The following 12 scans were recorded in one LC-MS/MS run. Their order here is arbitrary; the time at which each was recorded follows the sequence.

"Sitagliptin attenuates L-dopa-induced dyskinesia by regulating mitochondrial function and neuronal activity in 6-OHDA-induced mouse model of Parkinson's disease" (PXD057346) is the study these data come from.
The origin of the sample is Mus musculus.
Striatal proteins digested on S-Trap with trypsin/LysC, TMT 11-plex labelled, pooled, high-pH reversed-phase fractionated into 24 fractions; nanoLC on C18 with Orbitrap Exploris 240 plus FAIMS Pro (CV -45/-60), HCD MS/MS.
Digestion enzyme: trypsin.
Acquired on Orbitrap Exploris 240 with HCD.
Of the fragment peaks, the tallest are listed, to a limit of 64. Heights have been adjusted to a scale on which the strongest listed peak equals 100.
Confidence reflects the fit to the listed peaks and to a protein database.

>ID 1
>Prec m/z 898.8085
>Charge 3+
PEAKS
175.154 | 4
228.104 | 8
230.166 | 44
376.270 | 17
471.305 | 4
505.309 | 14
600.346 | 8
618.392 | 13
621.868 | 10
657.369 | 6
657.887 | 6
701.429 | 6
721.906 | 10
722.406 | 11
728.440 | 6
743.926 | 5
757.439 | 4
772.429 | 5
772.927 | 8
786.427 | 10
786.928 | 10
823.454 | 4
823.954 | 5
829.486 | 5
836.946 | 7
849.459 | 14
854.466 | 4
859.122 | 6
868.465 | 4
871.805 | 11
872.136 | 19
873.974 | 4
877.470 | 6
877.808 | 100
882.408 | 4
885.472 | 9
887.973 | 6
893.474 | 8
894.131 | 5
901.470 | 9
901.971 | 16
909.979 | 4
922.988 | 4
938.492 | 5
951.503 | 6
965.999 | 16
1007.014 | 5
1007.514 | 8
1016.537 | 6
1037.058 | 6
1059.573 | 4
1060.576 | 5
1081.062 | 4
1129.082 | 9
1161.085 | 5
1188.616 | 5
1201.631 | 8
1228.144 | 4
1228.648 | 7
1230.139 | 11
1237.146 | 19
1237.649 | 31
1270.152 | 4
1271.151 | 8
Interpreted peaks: 230.166 -> cleaved tag, 376.270 -> y1, 471.305 -> b2, 505.309 -> y2, 600.346 -> b3, 618.392 -> y3, 621.868 -> b7²⁺, 657.369 -> b4, 701.429 -> y4-CH4SO, 721.906 -> b9²⁺, 722.406 -> b9²⁺ 13C, 786.427 -> b10²⁺, 786.928 -> b10²⁺ 13C, 829.486 -> y5-CH4SO, 836.946 -> b11²⁺, 877.470 -> precursor-CH4SO³⁺, 885.472 -> b6, 893.474 -> y5, 901.470 -> b12²⁺, 901.971 -> b12²⁺ 13C, 1059.573 -> y7-CH4SO, 1060.576 -> y7-CH4SO 13C, 1188.616 -> y8-CH4SO
Candidate: (+42.01)-AK(+229.16)EGVEK(+229.16)AEETEQM(+15.99)IEK(+229.16)
Probability correct: 0.99
Not ruled out: -
RT: 60.7 min

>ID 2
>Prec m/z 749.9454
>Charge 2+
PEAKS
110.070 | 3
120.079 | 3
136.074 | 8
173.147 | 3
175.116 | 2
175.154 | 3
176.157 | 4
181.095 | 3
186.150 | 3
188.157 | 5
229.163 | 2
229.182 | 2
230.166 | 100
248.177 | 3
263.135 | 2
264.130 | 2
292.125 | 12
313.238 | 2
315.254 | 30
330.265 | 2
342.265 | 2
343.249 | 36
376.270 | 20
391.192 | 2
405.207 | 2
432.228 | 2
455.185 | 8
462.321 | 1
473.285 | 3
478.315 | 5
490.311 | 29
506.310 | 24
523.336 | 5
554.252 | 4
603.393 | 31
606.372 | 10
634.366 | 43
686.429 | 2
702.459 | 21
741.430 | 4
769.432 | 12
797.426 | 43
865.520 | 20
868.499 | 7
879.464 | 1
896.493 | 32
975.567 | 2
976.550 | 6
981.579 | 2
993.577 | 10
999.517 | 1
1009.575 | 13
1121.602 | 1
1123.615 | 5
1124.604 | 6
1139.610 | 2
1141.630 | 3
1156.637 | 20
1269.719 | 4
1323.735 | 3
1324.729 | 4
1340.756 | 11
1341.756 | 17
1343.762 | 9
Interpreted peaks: 136.074 -> imm(Y), 230.166 -> cleaved tag, 263.135 -> int. YV, 264.130 -> int. YQ-CO, 292.125 -> int. YQ, 315.254 -> a1, 343.249 -> b1, 376.270 -> y1, 391.192 -> int. QYV, 455.185 -> int. YQY, 473.285 -> y2-NH3, 478.315 -> a2, 490.311 -> y2, 506.310 -> b2, 554.252 -> int. YQYV, 603.393 -> y3, 606.372 -> a3, 634.366 -> b3, 702.459 -> y4, 741.430 -> precursor-NH3²⁺, 769.432 -> a4, 797.426 -> b4, 865.520 -> y5, 868.499 -> a5, 879.464 -> b5-NH3, 896.493 -> b5, 976.550 -> y6-NH3, 981.579 -> a6, 993.577 -> y6, 1009.575 -> b6, 1123.615 -> b7, 1139.610 -> y7-NH3, 1156.637 -> y7
Candidate: (+229.16)-IYQYVINK(+229.16)
Probability correct: 0.99
Not ruled out: -
RT: 72.5 min

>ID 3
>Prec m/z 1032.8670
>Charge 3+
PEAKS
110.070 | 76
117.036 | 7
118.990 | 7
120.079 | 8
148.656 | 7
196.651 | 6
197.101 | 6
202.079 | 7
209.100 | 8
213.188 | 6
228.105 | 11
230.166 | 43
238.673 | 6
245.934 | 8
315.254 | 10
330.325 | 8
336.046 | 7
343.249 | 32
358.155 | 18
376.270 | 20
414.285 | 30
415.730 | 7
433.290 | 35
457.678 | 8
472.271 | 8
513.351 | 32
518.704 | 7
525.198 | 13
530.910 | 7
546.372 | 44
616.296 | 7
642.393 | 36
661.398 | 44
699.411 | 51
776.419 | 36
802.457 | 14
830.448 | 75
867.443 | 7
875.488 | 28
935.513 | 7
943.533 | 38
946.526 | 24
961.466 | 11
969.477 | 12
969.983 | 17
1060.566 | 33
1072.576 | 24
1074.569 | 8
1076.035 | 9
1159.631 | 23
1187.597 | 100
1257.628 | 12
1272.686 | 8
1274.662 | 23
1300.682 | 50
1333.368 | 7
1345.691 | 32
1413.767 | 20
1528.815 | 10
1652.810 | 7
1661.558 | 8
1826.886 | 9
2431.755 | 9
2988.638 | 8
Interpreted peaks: 110.070 -> imm(H), 202.079 -> int. NS, 209.100 -> int. HA, 230.166 -> cleaved tag, 315.254 -> a1, 343.249 -> b1, 358.155 -> int. LED, 376.270 -> y1, 414.285 -> b2, 433.290 -> y2, 513.351 -> b3, 546.372 -> y3, 642.393 -> b4, 661.398 -> y4, 699.411 -> b5, 776.419 -> y5, 802.457 -> a6, 830.448 -> b6, 867.443 -> b14-H2O²⁺, 875.488 -> y6, 943.533 -> b7, 946.526 -> y7, 969.477 -> b16²⁺, 969.983 -> b16²⁺ 13C, 1060.566 -> y8, 1072.576 -> b8, 1076.035 -> b18²⁺, 1159.631 -> y9, 1187.597 -> b9, 1257.628 -> y10-NH3, 1272.686 -> a10, 1274.662 -> y10, 1300.682 -> b10, 1345.691 -> y11, 1413.767 -> b11
Candidate: (+229.16)-LAVEGMLEDLINSHADVNAVDDLGK(+229.16)
Probability correct: 0.99
Not ruled out: -
RT: 115.9 min

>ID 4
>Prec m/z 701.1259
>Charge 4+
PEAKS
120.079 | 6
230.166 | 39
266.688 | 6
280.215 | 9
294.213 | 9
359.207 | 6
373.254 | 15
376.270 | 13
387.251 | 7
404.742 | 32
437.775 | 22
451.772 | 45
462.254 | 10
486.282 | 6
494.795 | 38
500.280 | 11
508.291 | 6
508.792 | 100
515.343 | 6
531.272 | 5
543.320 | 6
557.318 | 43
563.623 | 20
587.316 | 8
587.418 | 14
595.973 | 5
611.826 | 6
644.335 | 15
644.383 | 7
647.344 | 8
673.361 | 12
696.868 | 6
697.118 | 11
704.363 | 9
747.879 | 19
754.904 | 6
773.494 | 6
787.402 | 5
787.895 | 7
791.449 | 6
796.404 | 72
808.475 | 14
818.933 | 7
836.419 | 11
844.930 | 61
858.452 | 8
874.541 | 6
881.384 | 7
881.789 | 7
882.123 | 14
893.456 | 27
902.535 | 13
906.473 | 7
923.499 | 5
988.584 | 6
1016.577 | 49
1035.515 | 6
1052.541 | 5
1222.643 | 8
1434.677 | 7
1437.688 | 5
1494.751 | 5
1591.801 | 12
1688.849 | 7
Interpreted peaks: 120.079 -> imm(F), 230.166 -> cleaved tag, 266.688 -> y2²⁺, 294.213 -> b1²⁺, 376.270 -> y1, 387.251 -> b2²⁺, 404.742 -> y4²⁺, 451.772 -> b3²⁺, 462.254 -> y5²⁺, 500.280 -> b4-NH3²⁺, 508.792 -> b4²⁺, 515.343 -> y2-NH3, 531.272 -> y12³⁺, 557.318 -> b5²⁺, 563.623 -> y13³⁺, 587.418 -> b1, 595.973 -> y14³⁺, 611.826 -> y8²⁺, 644.383 -> y3-NH3, 647.344 -> y9²⁺, 696.868 -> precursor-NH3⁴⁺, 697.118 -> precursor-NH3⁴⁺ 13C, 704.363 -> y10²⁺, 747.879 -> y11²⁺, 754.904 -> b9²⁺, 773.494 -> b2, 787.402 -> y12-H2O²⁺, 787.895 -> y12-NH3²⁺, 791.449 -> y4-NH3, 796.404 -> y12²⁺, 808.475 -> y4, 818.933 -> b11²⁺, 836.419 -> y13-NH3²⁺, 844.930 -> y13²⁺, 874.541 -> a3, 893.456 -> y14²⁺, 902.535 -> b3, 906.473 -> y5-NH3, 923.499 -> y5, 988.584 -> a4, 1016.577 -> b4, 1035.515 -> y6-NH3, 1052.541 -> y6, 1222.643 -> y8, 1494.751 -> y11, 1591.801 -> y12, 1688.849 -> y13
Candidate: (+229.16)-K(+229.16)WENPPPSNAGLEDFERK(+229.16)
Probability correct: 0.99
Not ruled out: -
RT: 56.5 min

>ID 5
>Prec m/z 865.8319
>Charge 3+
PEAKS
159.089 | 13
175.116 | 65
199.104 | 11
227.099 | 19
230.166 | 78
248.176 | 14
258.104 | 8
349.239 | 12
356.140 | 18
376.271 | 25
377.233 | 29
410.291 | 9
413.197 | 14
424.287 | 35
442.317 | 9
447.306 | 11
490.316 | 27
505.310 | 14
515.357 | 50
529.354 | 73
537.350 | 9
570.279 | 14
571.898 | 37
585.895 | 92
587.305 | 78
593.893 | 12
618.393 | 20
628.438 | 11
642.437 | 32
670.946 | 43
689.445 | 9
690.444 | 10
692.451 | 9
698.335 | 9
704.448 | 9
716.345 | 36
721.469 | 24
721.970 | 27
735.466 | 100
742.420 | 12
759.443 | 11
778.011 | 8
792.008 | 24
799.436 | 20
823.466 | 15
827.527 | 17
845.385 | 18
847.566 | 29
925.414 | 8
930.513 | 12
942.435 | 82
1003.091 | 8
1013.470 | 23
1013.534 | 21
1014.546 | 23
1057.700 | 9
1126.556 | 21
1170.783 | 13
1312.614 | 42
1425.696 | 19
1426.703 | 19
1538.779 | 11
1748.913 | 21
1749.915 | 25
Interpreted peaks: 175.116 -> y1, 199.104 -> int. PE-CO, 227.099 -> int. PE, 230.166 -> cleaved tag, 349.239 -> a1, 356.140 -> int. PEE, 377.233 -> b1, 413.197 -> int. PSLD, 424.287 -> b3²⁺, 490.316 -> b2, 529.354 -> b5²⁺, 570.279 -> y5-NH3, 585.895 -> b6²⁺, 587.305 -> y5, 642.437 -> b7²⁺, 670.946 -> b8²⁺, 698.335 -> y6-H2O, 716.345 -> y6, 735.466 -> b9²⁺, 792.008 -> b10²⁺, 827.527 -> b11²⁺, 845.385 -> y7, 847.566 -> b3, 925.414 -> y8-NH3, 942.435 -> y8, 1013.470 -> y9, 1057.700 -> b5, 1126.556 -> y10, 1170.783 -> b6, 1312.614 -> y12, 1425.696 -> y13, 1426.703 -> y13 13C, 1538.779 -> y14, 1748.913 -> y16, 1749.915 -> y16 13C
Candidate: (+229.16)-FLK(+229.16)PLLIGELAPEEPSLDR
Probability correct: 0.99
Not ruled out: -
RT: 104.9 min

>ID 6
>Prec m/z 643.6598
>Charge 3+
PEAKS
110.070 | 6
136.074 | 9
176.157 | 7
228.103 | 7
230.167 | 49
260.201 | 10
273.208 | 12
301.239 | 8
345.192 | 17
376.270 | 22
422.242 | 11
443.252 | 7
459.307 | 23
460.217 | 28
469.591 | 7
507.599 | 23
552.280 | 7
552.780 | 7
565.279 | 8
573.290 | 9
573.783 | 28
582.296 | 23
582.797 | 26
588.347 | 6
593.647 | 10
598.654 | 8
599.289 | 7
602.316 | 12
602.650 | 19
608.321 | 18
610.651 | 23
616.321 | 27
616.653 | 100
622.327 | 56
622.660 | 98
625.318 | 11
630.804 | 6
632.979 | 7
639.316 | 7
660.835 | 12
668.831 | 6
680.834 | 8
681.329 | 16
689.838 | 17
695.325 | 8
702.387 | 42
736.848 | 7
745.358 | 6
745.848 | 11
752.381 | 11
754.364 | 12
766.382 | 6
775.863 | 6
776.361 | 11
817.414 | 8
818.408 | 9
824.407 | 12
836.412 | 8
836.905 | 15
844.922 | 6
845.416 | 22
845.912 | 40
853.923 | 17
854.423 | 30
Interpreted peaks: 136.074 -> imm(Y), 230.167 -> cleaved tag, 345.192 -> b1, 376.270 -> y1, 443.252 -> b5²⁺, 459.307 -> y2-CH4SO, 460.217 -> b2, 573.290 -> b7-H2O²⁺, 573.783 -> b7-NH3²⁺, 582.296 -> b7²⁺, 582.797 -> b7²⁺ 13C, 588.347 -> y3-CH4SO, 599.289 -> b3-NH3, 616.321 -> b3, 622.327 -> precursor-CH4SO³⁺, 622.660 -> precursor-CH4SO³⁺ 13C, 630.804 -> b8-NH3²⁺, 639.316 -> b8²⁺, 695.325 -> b9-NH3²⁺, 702.387 -> y4-CH4SO, 766.382 -> y4, 817.414 -> y5-CH4SO
Candidate: (+229.16)-DDRIRYDNEM(+15.99)K(+229.16)
Probability correct: 0.99
Not ruled out: -
RT: 24.4 min

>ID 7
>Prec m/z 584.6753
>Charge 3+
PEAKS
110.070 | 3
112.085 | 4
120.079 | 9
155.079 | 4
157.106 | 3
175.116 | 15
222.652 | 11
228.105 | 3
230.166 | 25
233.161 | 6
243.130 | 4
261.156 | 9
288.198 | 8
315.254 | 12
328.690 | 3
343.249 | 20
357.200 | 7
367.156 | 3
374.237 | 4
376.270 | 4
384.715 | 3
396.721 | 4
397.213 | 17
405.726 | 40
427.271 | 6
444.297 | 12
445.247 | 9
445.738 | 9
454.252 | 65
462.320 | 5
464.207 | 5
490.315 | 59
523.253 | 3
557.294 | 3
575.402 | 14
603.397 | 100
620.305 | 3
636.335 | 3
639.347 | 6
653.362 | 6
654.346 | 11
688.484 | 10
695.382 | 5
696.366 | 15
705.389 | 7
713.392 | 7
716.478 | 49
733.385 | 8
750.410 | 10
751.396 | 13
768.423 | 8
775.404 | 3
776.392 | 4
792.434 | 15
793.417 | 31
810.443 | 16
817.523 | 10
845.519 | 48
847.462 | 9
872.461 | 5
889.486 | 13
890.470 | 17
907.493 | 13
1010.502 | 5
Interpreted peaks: 112.085 -> imm(R-NH3), 120.079 -> imm(F), 155.079 -> int. PG, 157.106 -> y1-H2O, 175.116 -> y1, 222.652 -> y3²⁺, 230.166 -> cleaved tag, 233.161 -> int. FL-CO, 243.130 -> int. LE, 261.156 -> int. FL, 288.198 -> y2, 315.254 -> a1, 328.690 -> y5²⁺, 343.249 -> b1, 357.200 -> y6²⁺, 367.156 -> int. PGPD, 374.237 -> int. FLL, 396.721 -> y7-H2O²⁺, 397.213 -> y7-NH3²⁺, 405.726 -> y7²⁺, 427.271 -> y3-NH3, 444.297 -> y3, 445.247 -> y8-H2O²⁺, 445.738 -> y8-NH3²⁺, 454.252 -> y8²⁺, 462.320 -> a2, 464.207 -> int. PPGPD, 490.315 -> b2, 523.253 -> int. PGPDR, 575.402 -> a3, 603.397 -> b3, 620.305 -> int. PPGPDR, 636.335 -> int. PGPDRL, 639.347 -> y5-NH3, 688.484 -> a4, 695.382 -> y6-H2O, 696.366 -> y6-NH3, 705.389 -> y12²⁺, 713.392 -> y6, 716.478 -> b4, 792.434 -> y7-H2O, 793.417 -> y7-NH3, 810.443 -> y7, 817.523 -> a5, 845.519 -> b5, 889.486 -> y8-H2O, 890.470 -> y8-NH3, 907.493 -> y8
Candidate: (+229.16)-LFLLEPPGPDRLR
Probability correct: 0.99
Not ruled out: -
RT: 83.7 min

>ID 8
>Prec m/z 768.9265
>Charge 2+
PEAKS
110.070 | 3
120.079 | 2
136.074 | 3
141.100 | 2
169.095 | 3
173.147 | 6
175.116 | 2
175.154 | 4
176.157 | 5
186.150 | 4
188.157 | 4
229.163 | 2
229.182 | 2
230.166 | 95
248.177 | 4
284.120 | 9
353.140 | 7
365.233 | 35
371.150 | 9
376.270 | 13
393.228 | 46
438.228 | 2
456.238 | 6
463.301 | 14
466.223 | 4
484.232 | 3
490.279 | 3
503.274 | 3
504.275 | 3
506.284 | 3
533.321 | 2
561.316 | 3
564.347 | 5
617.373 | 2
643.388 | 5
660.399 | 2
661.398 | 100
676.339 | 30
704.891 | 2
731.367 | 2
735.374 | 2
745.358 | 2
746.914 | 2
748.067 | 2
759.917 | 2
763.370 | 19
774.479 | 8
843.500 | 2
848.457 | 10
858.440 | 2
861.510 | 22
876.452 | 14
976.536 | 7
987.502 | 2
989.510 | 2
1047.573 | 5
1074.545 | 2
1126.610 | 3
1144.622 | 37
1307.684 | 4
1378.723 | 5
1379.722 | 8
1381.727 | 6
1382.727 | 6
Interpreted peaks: 136.074 -> imm(Y), 141.100 -> int. PA-CO, 169.095 -> int. PA, 230.166 -> cleaved tag, 284.120 -> int. PAD, 365.233 -> a1, 371.150 -> int. PADS, 376.270 -> y1, 393.228 -> b1, 463.301 -> y2, 484.232 -> int. PADSL, 490.279 -> b2, 533.321 -> a3, 561.316 -> b3, 564.347 -> y3, 643.388 -> y4-H2O, 661.398 -> y4, 676.339 -> b4, 735.374 -> a5, 745.358 -> b5-H2O, 759.917 -> precursor-H2O²⁺, 763.370 -> b5, 774.479 -> y5, 843.500 -> y6-H2O, 848.457 -> a6, 858.440 -> b6-H2O, 861.510 -> y6, 876.452 -> b6, 976.536 -> y7, 1047.573 -> y8, 1074.545 -> b8, 1126.610 -> y9-H2O, 1144.622 -> y9
Candidate: (+229.16)-YPADSLPTSK(+229.16)
Probability correct: 0.99
Not ruled out: -
RT: 53.1 min

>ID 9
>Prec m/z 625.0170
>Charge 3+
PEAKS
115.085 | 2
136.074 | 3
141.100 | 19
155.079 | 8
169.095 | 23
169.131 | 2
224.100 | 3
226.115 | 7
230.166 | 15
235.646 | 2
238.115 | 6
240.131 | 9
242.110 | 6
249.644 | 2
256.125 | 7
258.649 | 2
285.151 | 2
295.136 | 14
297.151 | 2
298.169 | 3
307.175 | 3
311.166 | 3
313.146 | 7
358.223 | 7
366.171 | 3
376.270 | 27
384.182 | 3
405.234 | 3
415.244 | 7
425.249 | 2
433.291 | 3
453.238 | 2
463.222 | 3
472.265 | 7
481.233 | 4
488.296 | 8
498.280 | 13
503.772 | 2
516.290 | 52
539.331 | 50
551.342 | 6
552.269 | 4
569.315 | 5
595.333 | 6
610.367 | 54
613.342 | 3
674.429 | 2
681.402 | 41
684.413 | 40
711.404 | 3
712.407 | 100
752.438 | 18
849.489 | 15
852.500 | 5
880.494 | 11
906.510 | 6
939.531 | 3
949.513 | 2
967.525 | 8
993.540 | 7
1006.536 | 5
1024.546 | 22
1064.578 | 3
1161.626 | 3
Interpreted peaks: 136.074 -> imm(Y), 141.100 -> int. PA-CO, 155.079 -> int. GP, 169.095 -> int. PA, 224.100 -> int. SGP-H2O, 226.115 -> int. GPA, 230.166 -> cleaved tag, 238.115 -> int. GTP-H2O, 240.131 -> int. PAA, 242.110 -> int. SGP, 256.125 -> int. GTP, 297.151 -> int. GPAA, 298.169 -> int. TPV, 311.166 -> int. PAAA, 313.146 -> int. PASG, 358.223 -> b1, 376.270 -> y1, 415.244 -> b2, 425.249 -> y6²⁺, 481.233 -> int. PASGPA, 488.296 -> a3, 498.280 -> b3-H2O, 516.290 -> b3, 539.331 -> y2, 595.333 -> b4-H2O, 610.367 -> y3, 613.342 -> b4, 681.402 -> y4, 684.413 -> a5, 712.407 -> b5, 752.438 -> y5, 849.489 -> y6, 852.500 -> a7, 880.494 -> b7, 906.510 -> y7, 939.531 -> a8, 949.513 -> b8-H2O, 967.525 -> b8, 993.540 -> y8, 1006.536 -> b9-H2O, 1024.546 -> b9, 1064.578 -> y9, 1161.626 -> y10
Candidate: (+229.16)-QGTPVPASGPAAAYK(+229.16)
Probability correct: 0.99
Not ruled out: -
RT: 49.0 min

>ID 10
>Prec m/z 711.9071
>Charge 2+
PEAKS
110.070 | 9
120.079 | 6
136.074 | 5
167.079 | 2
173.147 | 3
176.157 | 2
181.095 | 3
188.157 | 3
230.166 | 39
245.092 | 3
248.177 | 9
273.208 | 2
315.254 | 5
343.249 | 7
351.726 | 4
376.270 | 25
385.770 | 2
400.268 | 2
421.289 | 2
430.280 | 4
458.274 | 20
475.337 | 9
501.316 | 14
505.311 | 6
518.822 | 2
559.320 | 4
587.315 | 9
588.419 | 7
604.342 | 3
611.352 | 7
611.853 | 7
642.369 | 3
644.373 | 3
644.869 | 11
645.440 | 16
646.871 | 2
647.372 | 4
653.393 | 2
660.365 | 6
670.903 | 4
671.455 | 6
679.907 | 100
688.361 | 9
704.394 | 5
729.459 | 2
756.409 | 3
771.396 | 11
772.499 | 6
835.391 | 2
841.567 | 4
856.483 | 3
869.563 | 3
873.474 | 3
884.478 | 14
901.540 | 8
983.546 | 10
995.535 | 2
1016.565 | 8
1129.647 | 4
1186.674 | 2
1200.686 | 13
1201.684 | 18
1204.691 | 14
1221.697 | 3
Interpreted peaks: 230.166 -> cleaved tag, 315.254 -> a1, 343.249 -> b1, 376.270 -> y1, 430.280 -> a2, 458.274 -> b2, 475.337 -> y2, 559.320 -> a3, 587.315 -> b3, 588.419 -> y3, 660.365 -> a4, 671.455 -> y4-CH4SO, 679.907 -> precursor-CH4SO²⁺, 688.361 -> b4, 771.396 -> b5-CH4SO, 772.499 -> y5-CH4SO, 835.391 -> b5, 884.478 -> b6-CH4SO, 901.540 -> y6-CH4SO, 983.546 -> b7-CH4SO, 1016.565 -> y7-CH4SO
Candidate: (+229.16)-LDETM(+15.99)LVK(+229.16)
Probability correct: 0.99
Not ruled out: -
RT: 60.9 min

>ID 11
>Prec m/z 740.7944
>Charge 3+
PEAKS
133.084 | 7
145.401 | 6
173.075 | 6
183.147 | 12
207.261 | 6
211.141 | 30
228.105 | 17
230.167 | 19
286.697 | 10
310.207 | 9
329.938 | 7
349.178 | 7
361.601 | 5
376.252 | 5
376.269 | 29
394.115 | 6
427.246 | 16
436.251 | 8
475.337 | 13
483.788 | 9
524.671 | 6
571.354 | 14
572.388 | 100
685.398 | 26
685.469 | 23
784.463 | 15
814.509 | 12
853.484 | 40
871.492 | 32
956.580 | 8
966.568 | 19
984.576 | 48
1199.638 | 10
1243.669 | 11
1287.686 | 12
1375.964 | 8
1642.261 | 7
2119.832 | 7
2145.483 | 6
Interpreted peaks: 183.147 -> int. LP-CO, 211.141 -> int. LP, 230.167 -> cleaved tag, 286.697 -> y3²⁺, 310.207 -> int. PLV, 376.269 -> y1, 475.337 -> y2, 571.354 -> b3, 572.388 -> y3, 685.398 -> b4, 685.469 -> y4, 784.463 -> b5, 814.509 -> y5, 853.484 -> b6-H2O, 871.492 -> b6, 956.580 -> a7, 966.568 -> b7-H2O, 984.576 -> b7
Candidate: (+229.16)-ILDNVSLPLVLELPVK(+229.16)
Probability correct: 0.99
Not ruled out: -
RT: 126.3 min

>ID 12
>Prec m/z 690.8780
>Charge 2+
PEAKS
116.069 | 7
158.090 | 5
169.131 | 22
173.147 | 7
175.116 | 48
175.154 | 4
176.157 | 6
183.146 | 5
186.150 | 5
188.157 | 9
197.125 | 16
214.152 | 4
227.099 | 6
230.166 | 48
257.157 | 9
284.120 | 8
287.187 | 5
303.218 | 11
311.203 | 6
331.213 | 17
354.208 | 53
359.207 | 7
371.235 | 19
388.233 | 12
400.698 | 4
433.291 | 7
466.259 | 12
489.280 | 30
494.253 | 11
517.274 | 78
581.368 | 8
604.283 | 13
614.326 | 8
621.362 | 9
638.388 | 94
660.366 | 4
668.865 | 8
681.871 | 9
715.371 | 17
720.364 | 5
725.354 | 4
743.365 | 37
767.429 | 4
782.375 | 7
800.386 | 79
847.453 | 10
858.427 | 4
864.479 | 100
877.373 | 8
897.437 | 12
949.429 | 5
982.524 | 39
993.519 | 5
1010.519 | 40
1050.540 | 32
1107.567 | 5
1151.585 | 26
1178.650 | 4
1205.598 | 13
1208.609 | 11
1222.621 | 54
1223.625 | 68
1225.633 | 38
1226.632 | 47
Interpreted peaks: 158.090 -> y1-NH3, 169.131 -> int. PV-CO, 175.116 -> y1, 197.125 -> int. PV, 227.099 -> int. EP, 230.166 -> cleaved tag, 257.157 -> y2-NH3, 284.120 -> int. GEP, 303.218 -> a1, 331.213 -> b1, 354.208 -> y3-NH3, 371.235 -> y3, 388.233 -> b2, 489.280 -> a3, 494.253 -> int. PEGPL, 517.274 -> b3, 581.368 -> y5, 614.326 -> b4, 621.362 -> y6-NH3, 638.388 -> y6, 681.871 -> precursor-H2O²⁺, 715.371 -> a5, 725.354 -> b5-H2O, 743.365 -> b5, 767.429 -> y7, 782.375 -> b6-H2O, 800.386 -> b6, 847.453 -> y8-NH3, 864.479 -> y8, 897.437 -> b7, 982.524 -> a8, 993.519 -> y9, 1010.519 -> b8, 1050.540 -> y10, 1107.567 -> b9
Candidate: (+229.16)-TGEPEGPLPVR
Probability correct: 0.99
Not ruled out: -
RT: 43.9 min